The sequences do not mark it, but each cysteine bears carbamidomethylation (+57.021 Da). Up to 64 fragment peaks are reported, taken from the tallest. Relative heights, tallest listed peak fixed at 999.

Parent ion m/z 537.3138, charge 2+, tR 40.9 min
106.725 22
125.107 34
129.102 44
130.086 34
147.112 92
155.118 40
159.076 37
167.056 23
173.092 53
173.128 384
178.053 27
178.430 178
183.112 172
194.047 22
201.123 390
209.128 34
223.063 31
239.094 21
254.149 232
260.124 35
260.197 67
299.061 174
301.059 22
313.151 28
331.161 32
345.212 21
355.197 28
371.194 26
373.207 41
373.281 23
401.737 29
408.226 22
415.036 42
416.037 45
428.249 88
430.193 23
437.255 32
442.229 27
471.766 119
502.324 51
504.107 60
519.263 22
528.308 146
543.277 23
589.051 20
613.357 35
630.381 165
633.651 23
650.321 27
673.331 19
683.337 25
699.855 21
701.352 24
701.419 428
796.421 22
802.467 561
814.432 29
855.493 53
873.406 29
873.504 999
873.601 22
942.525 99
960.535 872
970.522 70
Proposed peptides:
- LSATAQEIIK: 99%
Formula: C47H84N12O16
Error: +0.2 ppm
Matched intensity: 83%
Bond coverage: 9 of 9
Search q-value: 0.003
Protein: Apolipoprotein B-100 (APOB, P04114)
Organism: Homo sapiens
Fragment matches:
y1	147.112
y2	260.197
y3	373.281
y4	502.324
y5	630.381
y6	701.419
y7	802.467
y7 2+	401.737
y8	873.504
y8 2+	437.255
y9	960.535
b2	201.123
b4	373.207
b7	701.352
b8	814.432
y1-H2O	129.102
y1-NH3	130.086
y5-NH3	613.357
y8-H2O	855.493
y8-H2O 2+	428.249
y9-H2O	942.525
y9-H2O 2+	471.766
b2-H2O	183.112
b3-H2O	254.149
b4-H2O	355.197
b7-H2O	683.337
b8-H2O	796.421
a2	173.128
a4	345.212
p-H2O 2+	528.308
internal SA	159.076
internal AT	173.092
internal SAT	260.124
internal SATA	331.161
internal QEI	371.194
internal TAQE	430.193
internal AQEI	442.229

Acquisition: Taxonomy: Homo sapiens. Sample details: material: synovial fluid, immunoprecipitated; clinical group: rheumatoid arthritis. Digestion was done with trypsin. The instrument was Orbitrap Fusion Lumos, and the fragmentation method was HCD.